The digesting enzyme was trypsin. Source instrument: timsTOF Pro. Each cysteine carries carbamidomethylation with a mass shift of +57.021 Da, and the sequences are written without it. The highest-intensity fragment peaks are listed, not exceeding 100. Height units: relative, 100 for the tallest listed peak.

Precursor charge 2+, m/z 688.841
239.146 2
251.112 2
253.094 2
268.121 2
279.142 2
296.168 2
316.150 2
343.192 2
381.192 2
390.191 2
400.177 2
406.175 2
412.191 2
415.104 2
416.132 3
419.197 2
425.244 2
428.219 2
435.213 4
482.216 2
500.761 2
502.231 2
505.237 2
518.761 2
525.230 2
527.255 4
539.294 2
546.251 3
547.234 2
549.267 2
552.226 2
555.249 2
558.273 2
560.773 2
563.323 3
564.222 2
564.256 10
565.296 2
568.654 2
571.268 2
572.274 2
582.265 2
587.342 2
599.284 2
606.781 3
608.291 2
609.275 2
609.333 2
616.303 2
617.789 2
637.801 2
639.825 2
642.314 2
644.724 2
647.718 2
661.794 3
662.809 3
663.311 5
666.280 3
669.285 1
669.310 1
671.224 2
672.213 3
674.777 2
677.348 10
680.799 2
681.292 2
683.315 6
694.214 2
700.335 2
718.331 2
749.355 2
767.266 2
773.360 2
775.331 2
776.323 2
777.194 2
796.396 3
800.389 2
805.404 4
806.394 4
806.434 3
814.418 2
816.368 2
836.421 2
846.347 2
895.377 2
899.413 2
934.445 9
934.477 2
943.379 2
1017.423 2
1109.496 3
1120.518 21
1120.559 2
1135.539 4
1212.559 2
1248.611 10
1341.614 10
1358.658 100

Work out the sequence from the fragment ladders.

Precursor m/z = 688.841, charge = 2+, neutral mass = 1375.667 Da.

y ladder, read from the C-terminal end, beginning with water plus a proton (19.018):
y? 435.213: +416.195 = residues left unassigned
y? 564.256: +129.043 = E
y? 677.348: +113.092 = L/I
y? 805.404: +128.056 = Q
y? 934.445: +129.041 = E
y? 1120.518: +186.073 = W
y? 1248.611: +128.093 = K
The last y ion falls 128.06 short of MH+, which corresponds to Q

b fragments, read from the N-terminus, starting with one proton (1.007):
b? 572.274: +571.267 = residues left unassigned
b? 700.335: +128.061 = Q

These steps get as far as QKWEQLE<416.195>, leaving the gaps open. Read L as L or I.

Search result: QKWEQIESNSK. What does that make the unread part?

Gap 416.195 -> SNSK (416.202)
Calculated mass 1375.673 Da; observed 1375.667 Da.

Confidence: confident, 99%
Peak assignments: 239.146 (b2-H2O), 435.213 (y4), 546.251 (y5-H2O), 547.234 (y5-NH3), 555.249 (b4-NH3), 560.773 (y9^2), 564.256 (y5), 572.274 (b4), 606.781 (b10-H2O^2), 616.303 (y10-NH3^2), 677.348 (y6), 683.315 (b5-NH3), 700.335 (b5), 796.396 (b6-NH3), 805.404 (y7), 934.445 (y8), 1120.518 (y9), 1212.559 (b10-H2O), 1248.611 (y10)